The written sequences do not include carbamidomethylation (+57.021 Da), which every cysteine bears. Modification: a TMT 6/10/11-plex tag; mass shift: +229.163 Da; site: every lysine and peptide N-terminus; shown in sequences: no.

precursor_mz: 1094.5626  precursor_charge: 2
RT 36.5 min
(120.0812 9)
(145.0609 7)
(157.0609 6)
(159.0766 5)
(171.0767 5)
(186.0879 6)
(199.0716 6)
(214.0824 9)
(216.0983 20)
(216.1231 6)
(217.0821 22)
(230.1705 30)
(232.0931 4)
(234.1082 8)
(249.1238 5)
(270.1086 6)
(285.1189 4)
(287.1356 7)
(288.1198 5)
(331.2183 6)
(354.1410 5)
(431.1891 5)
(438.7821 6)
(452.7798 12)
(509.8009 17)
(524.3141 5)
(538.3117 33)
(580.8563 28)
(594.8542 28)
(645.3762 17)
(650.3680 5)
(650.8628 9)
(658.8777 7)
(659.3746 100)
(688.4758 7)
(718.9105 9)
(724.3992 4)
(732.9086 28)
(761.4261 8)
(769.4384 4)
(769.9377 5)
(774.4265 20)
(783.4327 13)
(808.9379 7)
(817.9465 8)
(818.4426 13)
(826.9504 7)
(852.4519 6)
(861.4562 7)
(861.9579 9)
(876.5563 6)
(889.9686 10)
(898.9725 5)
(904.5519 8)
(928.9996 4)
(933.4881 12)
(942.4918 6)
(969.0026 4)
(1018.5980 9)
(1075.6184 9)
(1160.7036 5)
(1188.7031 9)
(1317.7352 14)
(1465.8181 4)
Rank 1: TKSENGLEFTSSGSANT (confidence 99%)
Molecular formula: C86[13C]8H152N22[15N]2O35 | Theoretical neutral mass: 2187.1061 Da | Mass error: +2.1 ppm | Intensity explained: 67% | Backbone bonds with an ion: 13 of 16 | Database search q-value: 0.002 | Protein: Non-selective voltage-gated ion channel VDAC1 (Vdac1, Q60932) | Position in protein: 46-62 | Order taken from the database: S3-E4, S12-G13, N16-T17
Peak identities: imm. F (120.0812); internal SG (145.0609); internal SA (159.0766); internal AN (186.0879); internal SSG-H2O (214.0824); y_2-H2O (216.0983); y_2-NH3 (217.0821); intact tag (230.1705); internal SSG (232.0931); y_2 (234.1082); internal FT (249.1238); y_3-H2O (287.1356); y_3-NH3 (288.1198); b_1 (331.2183); y_5-H2O (431.1891); b_8-H2O++ (650.3680); b_8-NH3++ (650.8628); b_8++ (659.3746); b_2 (688.4758); b_9-NH3++ (724.3992); b_9++ (732.9086); b_10-H2O++ (774.4265); b_10++ (783.4327); b_11-H2O++ (817.9465); b_11-NH3++ (818.4426); b_11++ (826.9504); b_12-H2O++ (861.4562); b_12-NH3++ (861.9579); a_4 (876.5563); b_13-H2O++ (889.9686); b_13++ (898.9725); b_4 (904.5519); b_14-H2O++ (933.4881); b_14++ (942.4918); b_15-H2O++ (969.0026); b_5 (1018.5980); b_6 (1075.6184); a_7 (1160.7036); b_7 (1188.7031); b_8 (1317.7352)

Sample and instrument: Sample species: Mus musculus. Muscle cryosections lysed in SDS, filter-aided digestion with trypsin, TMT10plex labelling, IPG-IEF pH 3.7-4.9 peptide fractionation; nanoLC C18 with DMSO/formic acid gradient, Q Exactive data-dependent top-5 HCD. The sample: strain: C57BL/6 background; material: tibialis anterior muscle; health: mixed: healthy and Duchenne muscular dystrophy models; time: 16 weeks of age; multiplexed genotypes: wild type, mdx, mdx52 (3 mice each); fraction: IEF fraction 48. Enzymatic digestion was performed using trypsin. The peptide ions were fragmented by HCD; the mass spectrometer was Q Exactive.